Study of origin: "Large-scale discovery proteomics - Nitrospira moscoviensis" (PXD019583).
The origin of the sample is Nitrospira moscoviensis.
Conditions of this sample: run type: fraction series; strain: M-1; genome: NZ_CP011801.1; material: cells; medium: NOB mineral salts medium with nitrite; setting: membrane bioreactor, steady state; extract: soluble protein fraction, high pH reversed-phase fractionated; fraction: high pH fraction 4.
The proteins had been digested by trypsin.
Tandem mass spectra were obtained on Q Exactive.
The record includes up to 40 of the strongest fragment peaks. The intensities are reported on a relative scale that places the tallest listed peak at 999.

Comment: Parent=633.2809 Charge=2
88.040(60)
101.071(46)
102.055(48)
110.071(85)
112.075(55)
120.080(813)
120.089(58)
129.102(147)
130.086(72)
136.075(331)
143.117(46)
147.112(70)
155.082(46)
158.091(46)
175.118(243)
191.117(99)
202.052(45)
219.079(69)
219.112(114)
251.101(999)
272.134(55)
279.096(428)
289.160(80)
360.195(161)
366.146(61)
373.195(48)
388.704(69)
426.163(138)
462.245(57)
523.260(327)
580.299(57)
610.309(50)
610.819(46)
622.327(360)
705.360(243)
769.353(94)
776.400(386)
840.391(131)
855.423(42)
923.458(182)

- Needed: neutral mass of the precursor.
  A neutral mass of 1264.547 Da follows from (m/z − 1.00728) × 2.

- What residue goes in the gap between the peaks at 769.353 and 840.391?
  The two peaks differ by 71.038; this matches alanine (A), residue mass 71.037.

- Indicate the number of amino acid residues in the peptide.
  10 residues.

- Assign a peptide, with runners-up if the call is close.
  DYFAM[Oxidation]VYANR, confident, 99%

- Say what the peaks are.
  * 175.118 = y1
* 289.160 = y2
* 360.195 = y3
* 523.260 = y4
* 622.327 = y5
* 769.353 = y6
* 840.391 = y7
* 279.096 = b2
* 426.163 = b3
* 158.091 = y1-NH3
* 272.134 = y2-NH3
* 705.360 = y6-CH4SO
* 776.400 = y7-CH4SO
* 88.040 = a1
* 251.101 = a2
* 191.117 = int(FA-CO)
* 219.079 = int(AM[Oxidation])
* 219.112 = int(FA)
* 366.146 = int(FAM[Oxidation])
* 120.080 = immonium F
* 136.075 = immonium Y

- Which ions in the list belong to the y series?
  y1, y2, y3, y4, y5, y6 and y7.

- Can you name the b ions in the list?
  b2 and b3.